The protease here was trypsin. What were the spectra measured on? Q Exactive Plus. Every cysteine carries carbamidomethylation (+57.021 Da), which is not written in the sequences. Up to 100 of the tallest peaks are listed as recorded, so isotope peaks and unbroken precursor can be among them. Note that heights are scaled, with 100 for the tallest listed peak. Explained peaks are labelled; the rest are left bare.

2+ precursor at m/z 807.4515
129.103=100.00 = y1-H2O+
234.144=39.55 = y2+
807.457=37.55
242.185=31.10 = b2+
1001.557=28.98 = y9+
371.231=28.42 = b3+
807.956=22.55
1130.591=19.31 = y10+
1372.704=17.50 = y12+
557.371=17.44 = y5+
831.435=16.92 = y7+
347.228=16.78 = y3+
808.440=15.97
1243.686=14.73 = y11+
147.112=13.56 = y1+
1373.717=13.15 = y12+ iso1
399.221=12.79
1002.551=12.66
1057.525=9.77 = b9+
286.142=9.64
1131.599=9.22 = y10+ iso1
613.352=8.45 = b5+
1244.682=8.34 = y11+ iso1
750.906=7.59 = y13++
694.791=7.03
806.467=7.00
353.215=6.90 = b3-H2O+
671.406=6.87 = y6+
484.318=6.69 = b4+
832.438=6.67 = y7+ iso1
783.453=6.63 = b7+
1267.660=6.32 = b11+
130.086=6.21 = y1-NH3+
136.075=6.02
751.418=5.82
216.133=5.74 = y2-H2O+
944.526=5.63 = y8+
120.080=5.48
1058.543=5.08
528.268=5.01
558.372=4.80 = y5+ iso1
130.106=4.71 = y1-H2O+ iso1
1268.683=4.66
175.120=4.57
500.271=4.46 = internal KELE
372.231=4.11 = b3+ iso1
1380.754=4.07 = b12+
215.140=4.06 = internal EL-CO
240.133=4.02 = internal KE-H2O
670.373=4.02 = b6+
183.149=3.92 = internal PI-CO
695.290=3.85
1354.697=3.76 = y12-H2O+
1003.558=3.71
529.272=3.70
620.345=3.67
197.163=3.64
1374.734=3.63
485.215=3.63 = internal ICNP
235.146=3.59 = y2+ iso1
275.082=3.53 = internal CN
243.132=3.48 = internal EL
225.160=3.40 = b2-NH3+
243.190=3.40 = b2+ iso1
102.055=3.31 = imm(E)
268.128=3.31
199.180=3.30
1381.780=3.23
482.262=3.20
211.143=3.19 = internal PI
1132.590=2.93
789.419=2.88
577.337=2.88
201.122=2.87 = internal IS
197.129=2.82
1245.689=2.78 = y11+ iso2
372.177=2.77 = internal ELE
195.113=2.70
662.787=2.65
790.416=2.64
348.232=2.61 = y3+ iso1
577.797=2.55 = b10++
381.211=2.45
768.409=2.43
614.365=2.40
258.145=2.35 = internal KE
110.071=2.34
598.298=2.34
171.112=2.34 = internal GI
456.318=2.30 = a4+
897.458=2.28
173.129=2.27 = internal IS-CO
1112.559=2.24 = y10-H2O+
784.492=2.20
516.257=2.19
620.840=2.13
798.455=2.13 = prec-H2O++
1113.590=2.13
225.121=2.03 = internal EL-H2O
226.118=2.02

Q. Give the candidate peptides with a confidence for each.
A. LKELEGICNPIISK (99%)